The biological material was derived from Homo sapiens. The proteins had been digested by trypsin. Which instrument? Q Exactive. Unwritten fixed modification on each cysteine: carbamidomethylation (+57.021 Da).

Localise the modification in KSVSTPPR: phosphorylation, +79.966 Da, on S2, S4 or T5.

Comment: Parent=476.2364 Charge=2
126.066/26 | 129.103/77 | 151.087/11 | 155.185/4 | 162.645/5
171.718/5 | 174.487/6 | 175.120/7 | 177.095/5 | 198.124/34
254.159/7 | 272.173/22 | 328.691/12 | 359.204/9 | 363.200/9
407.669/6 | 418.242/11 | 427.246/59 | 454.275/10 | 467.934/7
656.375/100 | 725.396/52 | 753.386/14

Answer: S2 (KS[+79.9663]VSTPPR). Ion evidence (y6++ at 328.691 and y6 at 656.375) fits S2, not S4. The site that agrees with y6++ at 328.691 and y6 at 656.375 is S2 and not T5.

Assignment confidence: 90%
Peak labels: 175.12 y1, 198.12 b2-H3PO4, 254.16 y2-H2O, 272.17 y2, 328.69 y6++, 363.20 y7-H3PO4++, 427.25 prec-H3PO4++, 656.38 y6, 725.40 y7-H3PO4